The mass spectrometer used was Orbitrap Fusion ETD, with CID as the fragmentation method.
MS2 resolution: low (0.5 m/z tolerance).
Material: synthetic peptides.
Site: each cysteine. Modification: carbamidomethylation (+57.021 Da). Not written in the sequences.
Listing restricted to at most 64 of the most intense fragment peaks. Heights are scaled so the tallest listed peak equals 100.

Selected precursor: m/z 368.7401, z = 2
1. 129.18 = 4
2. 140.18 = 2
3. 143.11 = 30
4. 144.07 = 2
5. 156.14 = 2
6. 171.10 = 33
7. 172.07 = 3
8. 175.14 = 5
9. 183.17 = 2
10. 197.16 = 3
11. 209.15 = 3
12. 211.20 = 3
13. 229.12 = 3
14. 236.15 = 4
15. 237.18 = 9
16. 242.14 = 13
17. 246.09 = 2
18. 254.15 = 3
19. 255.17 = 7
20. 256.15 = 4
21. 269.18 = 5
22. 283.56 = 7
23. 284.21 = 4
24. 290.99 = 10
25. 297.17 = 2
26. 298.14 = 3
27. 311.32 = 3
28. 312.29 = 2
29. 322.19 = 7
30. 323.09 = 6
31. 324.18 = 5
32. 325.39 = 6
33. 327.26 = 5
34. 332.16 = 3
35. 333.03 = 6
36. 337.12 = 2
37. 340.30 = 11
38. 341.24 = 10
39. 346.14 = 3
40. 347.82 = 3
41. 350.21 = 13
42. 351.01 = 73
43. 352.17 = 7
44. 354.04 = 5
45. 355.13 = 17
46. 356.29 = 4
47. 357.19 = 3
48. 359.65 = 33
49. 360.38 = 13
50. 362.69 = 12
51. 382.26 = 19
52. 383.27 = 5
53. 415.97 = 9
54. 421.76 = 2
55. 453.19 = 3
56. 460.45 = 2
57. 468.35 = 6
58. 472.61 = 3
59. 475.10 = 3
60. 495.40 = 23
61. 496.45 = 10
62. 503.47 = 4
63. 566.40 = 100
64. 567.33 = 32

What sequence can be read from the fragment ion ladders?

Precursor record: m/z 368.7401 | charge 2+ | neutral mass 735.466 Da.

y series, C-terminal end first, starting from the mass of water plus a proton (19.018):
y1 156.14: +137.12 = H
y2 269.18: +113.04 = L/I
y3 382.26: +113.08 = L/I
y4 495.40: +113.14 = L/I
y5 566.40: +71.00 = A
Delta (MH+ - last y): 170.07 = tentatively A + V, or G + L/I, order unknown

b series, read from the N-terminus, beginning at a proton (1.007):
b2 171.10: +170.09 = tentatively A + V, or G + L/I, order unknown
b3 242.14: +71.04 = A
b4 355.13: +112.99 = L/I
b5 468.35: +113.22 = L/I
Last b -> MH+ - H2O (whole peptide): 250.11 = tentatively H + L/I, or S + Y, order unknown

The steps fix (170.09 Da)ALLLH, where a mass stands for residues that they leave open. Read L as L or I.

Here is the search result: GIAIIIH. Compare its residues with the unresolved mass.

GI weighs 170.106, for the gap of 170.09.
Its calculated mass is 735.464 Da, and the precursor gives 735.466.

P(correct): 99%
Assignments:
143.11: a2+
156.14: y1+
171.10: b2+
242.14: b3+
269.18: y2+
340.30: y6++
355.13: b4+
356.29: b4+ iso1
359.65: precursor-H2O++
382.26: y3+
383.27: y3+ iso1
468.35: b5+
495.40: y4+
496.45: y4+ iso1
566.40: y5+
567.33: y5+ iso1